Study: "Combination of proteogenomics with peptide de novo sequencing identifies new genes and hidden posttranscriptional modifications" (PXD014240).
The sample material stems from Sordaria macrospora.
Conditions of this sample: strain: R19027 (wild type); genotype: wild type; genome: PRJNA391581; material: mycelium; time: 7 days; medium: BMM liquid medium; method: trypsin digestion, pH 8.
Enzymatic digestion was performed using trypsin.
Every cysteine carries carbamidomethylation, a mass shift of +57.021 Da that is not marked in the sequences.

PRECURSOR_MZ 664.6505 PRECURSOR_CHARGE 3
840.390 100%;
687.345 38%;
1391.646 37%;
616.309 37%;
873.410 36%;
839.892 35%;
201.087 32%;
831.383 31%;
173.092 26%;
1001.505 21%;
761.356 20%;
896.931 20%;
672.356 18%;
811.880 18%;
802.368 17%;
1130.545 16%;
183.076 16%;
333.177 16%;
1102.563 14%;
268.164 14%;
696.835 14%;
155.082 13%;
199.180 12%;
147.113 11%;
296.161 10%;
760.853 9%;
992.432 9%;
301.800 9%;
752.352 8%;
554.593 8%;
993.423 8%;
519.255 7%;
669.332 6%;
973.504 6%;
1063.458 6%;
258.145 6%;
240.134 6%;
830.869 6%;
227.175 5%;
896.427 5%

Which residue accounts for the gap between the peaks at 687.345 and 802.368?
They sit 115.023 apart, and that matches aspartate (D) (residue mass 115.027).

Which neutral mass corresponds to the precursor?
Result 1990.930 Da; calc: (m/z − 1.00728) × 3.

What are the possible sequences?
EAIGTEGGFEKADAPWGEK (confidence 0.99)

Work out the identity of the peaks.
y1: 147.113
a2: 173.092
b2-H2O: 183.076
b2: 201.087
y2-H2O: 258.145
b3-H2O: 296.161
y3: 333.177
y4: 519.255
y5: 616.309
y6-H2O: 669.332
y6: 687.345
y14 2+: 760.853
y7: 802.368
y16-NH3 2+: 831.383
y16 2+: 839.892
y8: 873.410
y17 2+: 896.427
y9: 1001.505
y10: 1130.545
y13: 1391.646